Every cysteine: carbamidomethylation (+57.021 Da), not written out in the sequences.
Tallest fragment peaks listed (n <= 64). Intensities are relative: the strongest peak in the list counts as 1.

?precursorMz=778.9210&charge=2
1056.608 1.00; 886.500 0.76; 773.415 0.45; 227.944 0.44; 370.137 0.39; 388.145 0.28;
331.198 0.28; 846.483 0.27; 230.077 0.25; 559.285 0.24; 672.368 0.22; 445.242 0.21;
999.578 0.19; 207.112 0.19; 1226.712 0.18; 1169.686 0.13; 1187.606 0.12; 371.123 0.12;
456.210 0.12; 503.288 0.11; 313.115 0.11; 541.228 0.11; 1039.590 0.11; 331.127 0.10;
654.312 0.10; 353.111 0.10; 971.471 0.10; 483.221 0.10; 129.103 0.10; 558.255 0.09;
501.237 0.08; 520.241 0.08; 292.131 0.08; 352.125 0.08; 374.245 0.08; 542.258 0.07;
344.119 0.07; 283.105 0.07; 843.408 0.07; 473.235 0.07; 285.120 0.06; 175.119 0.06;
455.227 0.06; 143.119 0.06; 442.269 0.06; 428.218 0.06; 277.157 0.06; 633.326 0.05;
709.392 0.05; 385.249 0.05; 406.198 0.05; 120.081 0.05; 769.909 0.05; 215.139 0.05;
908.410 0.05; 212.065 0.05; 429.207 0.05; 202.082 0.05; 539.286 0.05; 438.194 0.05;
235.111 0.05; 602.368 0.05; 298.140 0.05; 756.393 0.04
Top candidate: DNTGIGILTLNNPSK (confidence 99%)
Modified residues: none
Chemical formula: C66H113N19O24
Theoretical neutral mass: 1555.8206 Da
Mass error: +4.4 ppm
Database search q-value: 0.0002
Measured neutral mass: 1555.827 Da
Residues whose order the peaks leave open: D1-N2, P13-K15
Interpreted peaks: y3 (331.198) | y4 (445.242) | y5 (559.285) | y6 (672.368) | y7 (773.415) | y8 (886.500) | y9 (999.578) | y10 (1056.608) | y11 (1169.686) | y12 (1226.712) | b2 (230.077) | b3 (331.127) | b4 (388.145) | b5 (501.237) | b6 (558.255) | y1-H2O (129.103) | y4-NH3 (428.218) | y5-NH3 (542.258) | y7-NH3 (756.393) | y10-NH3 (1039.590) | b2-H2O (212.065) | b3-H2O (313.115) | b4-H2O (370.137) | b4-NH3 (371.123) | b5-H2O (483.221) | b6-NH3 (541.228) | b7-NH3 (654.312) | a2 (202.082) | a5 (473.235) | parent-H2O^2+ (769.909) | int(LT) (215.139) | int(LTLN) (442.269)

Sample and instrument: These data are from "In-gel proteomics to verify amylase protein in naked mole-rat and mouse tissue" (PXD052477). Organisms in this study: Mus musculus and Heterocephalus glaber. Sample conditions: extract: in-gel tryptic digest. The protein sample was treated with trypsin for digestion. Precursors were fragmented using HCD; instrument: Orbitrap Exploris 480.